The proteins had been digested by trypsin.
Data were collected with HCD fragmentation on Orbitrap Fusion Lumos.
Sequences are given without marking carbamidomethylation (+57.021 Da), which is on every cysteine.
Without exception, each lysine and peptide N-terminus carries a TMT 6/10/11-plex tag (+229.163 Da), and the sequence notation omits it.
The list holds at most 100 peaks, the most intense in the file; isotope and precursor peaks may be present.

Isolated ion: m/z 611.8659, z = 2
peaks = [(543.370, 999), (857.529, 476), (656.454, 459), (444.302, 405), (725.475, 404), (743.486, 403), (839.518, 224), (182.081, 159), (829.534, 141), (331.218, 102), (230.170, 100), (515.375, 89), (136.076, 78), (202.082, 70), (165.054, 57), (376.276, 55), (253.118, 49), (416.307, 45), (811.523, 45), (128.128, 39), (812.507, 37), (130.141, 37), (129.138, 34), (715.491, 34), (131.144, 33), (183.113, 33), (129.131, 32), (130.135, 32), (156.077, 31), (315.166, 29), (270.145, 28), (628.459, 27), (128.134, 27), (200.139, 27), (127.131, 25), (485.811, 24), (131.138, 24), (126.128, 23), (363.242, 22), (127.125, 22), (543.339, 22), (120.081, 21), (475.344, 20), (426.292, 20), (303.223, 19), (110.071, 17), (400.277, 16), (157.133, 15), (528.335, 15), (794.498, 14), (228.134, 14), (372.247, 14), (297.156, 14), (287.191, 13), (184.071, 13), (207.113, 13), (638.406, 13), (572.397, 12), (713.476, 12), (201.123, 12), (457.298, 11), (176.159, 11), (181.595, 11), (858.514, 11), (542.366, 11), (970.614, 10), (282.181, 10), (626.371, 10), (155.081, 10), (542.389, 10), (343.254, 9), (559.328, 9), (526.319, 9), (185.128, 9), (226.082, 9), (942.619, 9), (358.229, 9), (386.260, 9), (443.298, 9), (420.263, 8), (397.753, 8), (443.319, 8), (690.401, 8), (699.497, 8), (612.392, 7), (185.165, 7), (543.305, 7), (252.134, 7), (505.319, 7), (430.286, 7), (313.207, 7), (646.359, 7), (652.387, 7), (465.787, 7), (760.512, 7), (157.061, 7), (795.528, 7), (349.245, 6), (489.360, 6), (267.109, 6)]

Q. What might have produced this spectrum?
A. TLVLSNLAY, 99%

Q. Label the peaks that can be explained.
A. 182.081 y1; 253.118 y2; 331.218 b1; 444.302 b2; 543.370 b3; 656.454 b4; 743.486 b5; 857.529 b6; 970.614 b7; 426.292 b2-H2O; 725.475 b5-H2O; 839.518 b6-H2O; 303.223 a1; 416.307 a2; 515.375 a3; 628.459 a4; 715.491 a5; 829.534 a6; 942.619 a7; 157.133 int LA-CO; 183.113 int LS-H2O; 184.071 int SN-H2O; 185.128 int LA; 200.139 int NL-CO; 201.123 int LS; 202.082 int SN; 228.134 int NL; 297.156 int LSN-H2O; 315.166 int LSN; 136.076 immonium Y; 230.170 cleaved tag; 126.128 reporter ion; 127.125 reporter ion; 127.131 reporter ion; 128.128 reporter ion; 128.134 reporter ion; 129.131 reporter ion; 129.138 reporter ion; 130.135 reporter ion; 130.141 reporter ion; 131.138 reporter ion; 131.144 reporter ion

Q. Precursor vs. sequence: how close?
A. Calc. m/z 611.8659, error +0.1 ppm.